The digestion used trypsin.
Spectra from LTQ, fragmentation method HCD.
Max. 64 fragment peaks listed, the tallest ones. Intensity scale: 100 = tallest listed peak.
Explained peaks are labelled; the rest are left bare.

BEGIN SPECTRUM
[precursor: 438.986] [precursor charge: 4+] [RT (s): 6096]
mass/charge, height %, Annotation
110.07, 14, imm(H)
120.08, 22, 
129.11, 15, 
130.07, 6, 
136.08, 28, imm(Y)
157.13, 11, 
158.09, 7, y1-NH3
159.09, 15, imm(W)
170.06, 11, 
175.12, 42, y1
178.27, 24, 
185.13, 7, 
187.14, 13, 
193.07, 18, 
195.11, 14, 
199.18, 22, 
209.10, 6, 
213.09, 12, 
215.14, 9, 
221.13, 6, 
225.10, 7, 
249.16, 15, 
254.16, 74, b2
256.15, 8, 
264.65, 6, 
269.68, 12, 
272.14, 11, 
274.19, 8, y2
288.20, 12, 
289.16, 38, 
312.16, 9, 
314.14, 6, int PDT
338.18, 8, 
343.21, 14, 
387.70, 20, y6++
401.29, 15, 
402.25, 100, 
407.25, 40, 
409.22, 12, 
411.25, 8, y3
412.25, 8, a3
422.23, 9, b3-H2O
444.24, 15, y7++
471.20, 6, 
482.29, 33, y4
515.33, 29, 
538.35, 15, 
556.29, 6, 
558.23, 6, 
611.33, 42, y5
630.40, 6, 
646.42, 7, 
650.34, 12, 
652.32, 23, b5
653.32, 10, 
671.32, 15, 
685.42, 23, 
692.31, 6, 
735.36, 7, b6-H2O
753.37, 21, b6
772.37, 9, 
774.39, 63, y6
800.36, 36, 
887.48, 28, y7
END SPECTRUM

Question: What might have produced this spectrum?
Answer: RPWPDTIIYEAHVR - 0.99
Probably co-isolated: LSHAFDELLNR, charge 3, m/z 438.90; its peaks: 289.16 [y2]; 338.18 [b3]; 402.25 [y3]; 409.22 [b4]; 515.33 [y4]; 556.29 [b5]; 671.32 [b6]; 800.36 [b7]